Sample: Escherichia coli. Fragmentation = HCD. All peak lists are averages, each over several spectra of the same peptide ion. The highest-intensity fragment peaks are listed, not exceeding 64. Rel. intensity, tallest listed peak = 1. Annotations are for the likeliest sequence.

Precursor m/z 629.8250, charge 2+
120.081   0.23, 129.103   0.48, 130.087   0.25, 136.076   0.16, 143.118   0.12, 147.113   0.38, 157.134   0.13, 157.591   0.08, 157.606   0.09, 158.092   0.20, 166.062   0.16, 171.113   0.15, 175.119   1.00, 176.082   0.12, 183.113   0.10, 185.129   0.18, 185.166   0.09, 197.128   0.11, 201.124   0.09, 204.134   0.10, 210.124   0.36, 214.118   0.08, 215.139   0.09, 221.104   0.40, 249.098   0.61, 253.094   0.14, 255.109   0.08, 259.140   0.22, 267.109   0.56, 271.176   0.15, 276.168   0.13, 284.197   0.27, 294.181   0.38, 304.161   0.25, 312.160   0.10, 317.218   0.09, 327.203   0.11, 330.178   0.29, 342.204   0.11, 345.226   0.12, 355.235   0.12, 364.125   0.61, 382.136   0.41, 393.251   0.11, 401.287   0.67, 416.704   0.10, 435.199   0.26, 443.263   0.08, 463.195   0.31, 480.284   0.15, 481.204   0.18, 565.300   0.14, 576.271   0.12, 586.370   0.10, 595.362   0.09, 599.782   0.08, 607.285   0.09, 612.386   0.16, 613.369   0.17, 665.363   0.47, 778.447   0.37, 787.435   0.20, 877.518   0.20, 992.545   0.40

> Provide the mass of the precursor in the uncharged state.
1257.635 Da, i.e. (m/z − 1.00728) × 2.

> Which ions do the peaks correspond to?
249.098 (b2-H2O), 364.125 (b3-H2O), 267.109 (b2), 129.103 (y1-H2O), 665.363 (y6), 382.136 (b3), 992.545 (y9), 147.113 (y1), 294.181 (y2), 778.447 (y7), 463.195 (b4-H2O), 130.087 (y1-NH3), 120.081 (immonium F), 877.518 (y8), 481.204 (b4), 480.284 (y4), 171.113 (internal IG), 565.300 (y10(2+)), 253.094 (internal HD), 276.168 (y2-H2O), 143.118 (internal IG-CO), 393.251 (y3)

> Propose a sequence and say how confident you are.
- EHDVIGQSVFK (confidence 99%)

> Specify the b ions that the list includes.
b2, b3 and b4.

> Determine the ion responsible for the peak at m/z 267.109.
mz=267.109; ion=b2; description=the first 2 residues (EH), charge 1+